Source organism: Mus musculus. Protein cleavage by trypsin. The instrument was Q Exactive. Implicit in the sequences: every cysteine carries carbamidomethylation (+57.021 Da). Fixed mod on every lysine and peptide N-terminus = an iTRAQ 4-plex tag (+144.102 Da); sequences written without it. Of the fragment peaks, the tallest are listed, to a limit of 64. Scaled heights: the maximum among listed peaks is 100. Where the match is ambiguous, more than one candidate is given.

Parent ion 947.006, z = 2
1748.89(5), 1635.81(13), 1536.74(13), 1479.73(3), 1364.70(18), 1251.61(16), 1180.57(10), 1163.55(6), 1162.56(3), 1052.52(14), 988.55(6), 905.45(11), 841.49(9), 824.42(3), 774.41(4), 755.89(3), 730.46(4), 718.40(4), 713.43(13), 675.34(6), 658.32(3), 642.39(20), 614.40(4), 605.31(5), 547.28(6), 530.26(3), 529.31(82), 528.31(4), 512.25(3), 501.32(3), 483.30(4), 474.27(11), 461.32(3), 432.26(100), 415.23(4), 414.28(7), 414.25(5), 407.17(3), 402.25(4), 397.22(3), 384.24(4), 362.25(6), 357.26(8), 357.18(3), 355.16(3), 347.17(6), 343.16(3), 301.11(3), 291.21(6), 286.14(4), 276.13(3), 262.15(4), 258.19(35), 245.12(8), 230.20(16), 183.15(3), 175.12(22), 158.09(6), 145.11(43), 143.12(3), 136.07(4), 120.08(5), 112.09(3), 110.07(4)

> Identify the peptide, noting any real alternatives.
IVGDLAQFMVQN[Deamidated]GLSR
Certainty: 99%

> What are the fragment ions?
- y4, 432.26
- b4, 529.31
- intact tag, 145.11
- b1, 258.19
- y1, 175.12
- b5, 642.39
- y12, 1364.70
- a1, 230.20
- y11, 1251.61
- y9, 1052.52
- y14, 1536.74
- y15, 1635.81
- b6, 713.43
- y8, 905.45
- y10, 1180.57
- b7, 841.49
- y2-NH3, 245.12
- b2, 357.26
- b3, 414.28
- y5, 547.28
- y6, 675.34
- y10-NH3, 1163.55
- int(AQF), 347.17
- y1-NH3, 158.09
- b8, 988.55
- F immonium, 120.08
- y4-H2O, 414.25
- y4-NH3, 415.23
- a5, 614.40
- y2, 262.15
- y7, 774.41
- int(GDL), 286.14
- int(QN[Deamidated]G), 301.11
- y13, 1479.73
- a4, 501.32
- int(GDLA), 357.18
- y6-NH3, 658.32
- y5-NH3, 530.26
- y10-H2O, 1162.56
- R-NH3 immonium, 112.09
- int(QF), 276.13
- int(VQN[Deamidated]), 343.16
- int(QFM), 407.17

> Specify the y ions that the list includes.
y1, y2, y4, y5, y6, y7, y8, y9, y10, y11, y12, y13, y14 and y15.

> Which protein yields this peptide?
Pyruvate carboxylase, mitochondrial (Pc, Q05920), residues 913 to 928; the same sequence is also encoded elsewhere (other genes: 1).

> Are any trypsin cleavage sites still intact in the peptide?
None were missed.